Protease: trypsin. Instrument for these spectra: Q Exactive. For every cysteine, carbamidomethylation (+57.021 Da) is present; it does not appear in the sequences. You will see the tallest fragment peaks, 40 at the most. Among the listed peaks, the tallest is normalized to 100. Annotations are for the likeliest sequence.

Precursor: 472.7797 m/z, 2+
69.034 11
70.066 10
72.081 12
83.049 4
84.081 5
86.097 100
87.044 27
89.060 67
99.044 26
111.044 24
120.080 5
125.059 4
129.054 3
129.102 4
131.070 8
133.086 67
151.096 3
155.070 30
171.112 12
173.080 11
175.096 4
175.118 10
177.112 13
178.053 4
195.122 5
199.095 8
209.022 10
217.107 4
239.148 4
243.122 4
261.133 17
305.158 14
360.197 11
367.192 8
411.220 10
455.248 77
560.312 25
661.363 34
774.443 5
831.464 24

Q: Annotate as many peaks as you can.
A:
  86.097 imm. L/I
  661.363 y6
  560.312 y5
  831.464 y8
  171.112 b2
  360.197 y3
  175.118 y1
  774.443 y7

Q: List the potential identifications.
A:
#1 LGLTSLGQR: very high, 99%

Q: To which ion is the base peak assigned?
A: You are looking at imm. L/I at m/z 86.097, which corresponds to the immonium ion of leucine or isoleucine.

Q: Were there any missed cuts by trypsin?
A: No.

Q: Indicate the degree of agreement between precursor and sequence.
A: The calculated m/z is 472.7798, so the error is -0.2 ppm.

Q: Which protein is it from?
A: DUF445 domain-containing protein (RAM_02160, A0A9R0U5V5), residues 340 to 348.